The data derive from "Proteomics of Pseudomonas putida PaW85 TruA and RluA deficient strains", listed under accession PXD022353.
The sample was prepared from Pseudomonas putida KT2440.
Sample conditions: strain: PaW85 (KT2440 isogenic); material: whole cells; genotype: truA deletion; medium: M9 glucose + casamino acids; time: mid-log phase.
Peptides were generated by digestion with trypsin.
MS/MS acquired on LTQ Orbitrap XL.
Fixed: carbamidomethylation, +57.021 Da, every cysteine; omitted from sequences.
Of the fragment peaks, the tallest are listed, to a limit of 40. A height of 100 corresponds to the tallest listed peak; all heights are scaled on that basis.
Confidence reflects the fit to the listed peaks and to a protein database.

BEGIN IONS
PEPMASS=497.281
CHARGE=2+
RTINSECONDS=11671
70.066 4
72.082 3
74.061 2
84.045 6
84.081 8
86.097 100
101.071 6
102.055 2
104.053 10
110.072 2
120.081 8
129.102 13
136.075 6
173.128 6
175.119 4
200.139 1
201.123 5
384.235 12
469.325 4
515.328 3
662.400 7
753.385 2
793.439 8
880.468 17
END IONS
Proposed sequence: ISMFNLLR
Confidence: 99%
Molecular formula: C45H76N12O11S
Share of listed intensity explained: 71%
Backbone bonds with an ion: 5 of 7
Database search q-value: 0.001
Source protein: Flagellar motor switch protein FliM (fliM, Q88EU5)
Residues: 67-74
Species: Pseudomonas putida
Neutral mass: 992.547 Da
Stretches of unproven order: N5-L7
Peak annotations: {"86.097": "Imm-L/I", "104.053": "Imm-M", "120.081": "Imm-F", "173.128": "a2", "175.119": "y1", "201.123": "b2", "515.328": "y4", "662.400": "y5", "793.439": "y6", "880.468": "y7"}